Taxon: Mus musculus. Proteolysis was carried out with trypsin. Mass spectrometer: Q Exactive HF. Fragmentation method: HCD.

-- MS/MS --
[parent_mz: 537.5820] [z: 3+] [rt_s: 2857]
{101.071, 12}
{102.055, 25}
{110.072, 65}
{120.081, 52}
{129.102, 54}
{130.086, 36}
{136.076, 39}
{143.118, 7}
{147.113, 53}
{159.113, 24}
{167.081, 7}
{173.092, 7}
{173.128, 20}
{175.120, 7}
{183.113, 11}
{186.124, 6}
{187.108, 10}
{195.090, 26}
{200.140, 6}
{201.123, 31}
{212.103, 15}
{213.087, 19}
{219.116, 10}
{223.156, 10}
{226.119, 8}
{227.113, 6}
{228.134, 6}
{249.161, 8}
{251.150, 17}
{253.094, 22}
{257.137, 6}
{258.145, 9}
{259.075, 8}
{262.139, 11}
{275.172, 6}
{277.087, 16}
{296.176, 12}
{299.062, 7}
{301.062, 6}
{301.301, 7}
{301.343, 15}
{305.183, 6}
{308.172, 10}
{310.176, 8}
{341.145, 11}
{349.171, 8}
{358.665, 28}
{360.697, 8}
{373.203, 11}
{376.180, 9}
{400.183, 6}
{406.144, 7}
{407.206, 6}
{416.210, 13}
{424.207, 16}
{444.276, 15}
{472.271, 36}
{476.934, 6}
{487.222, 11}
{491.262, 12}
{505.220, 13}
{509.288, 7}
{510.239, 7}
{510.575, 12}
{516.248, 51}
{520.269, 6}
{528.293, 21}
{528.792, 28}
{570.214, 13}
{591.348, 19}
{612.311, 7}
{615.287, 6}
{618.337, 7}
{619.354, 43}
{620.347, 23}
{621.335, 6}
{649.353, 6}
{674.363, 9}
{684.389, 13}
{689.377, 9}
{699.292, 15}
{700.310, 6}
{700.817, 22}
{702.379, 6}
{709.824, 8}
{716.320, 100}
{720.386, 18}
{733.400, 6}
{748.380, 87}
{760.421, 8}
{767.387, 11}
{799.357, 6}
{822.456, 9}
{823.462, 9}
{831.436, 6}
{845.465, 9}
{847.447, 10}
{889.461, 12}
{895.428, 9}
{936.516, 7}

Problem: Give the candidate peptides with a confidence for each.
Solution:
#1 LRCVFEM[+15.9949]PNENDK, firm

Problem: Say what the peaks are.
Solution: Imm-E (102.055), Imm-F (120.081), y1-H2O (129.102), y1-NH3 (130.086), y1 (147.113), y2 (262.139), b5++ (310.176), internal-PNE (341.145), y6++ (358.665), b3 (373.203), y3 (376.180), a4 (444.276), b4 (472.271), y4-H2O (487.222), y4 (505.220), precursor-CH4SO+++ (516.248), internal-PNEND (570.214), y6-NH3 (699.292), y6 (716.320), a6 (720.386), b6 (748.380), y7-CH4SO (799.357), b7 (895.428)

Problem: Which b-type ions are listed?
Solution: b3, b4, b5, b6 and b7.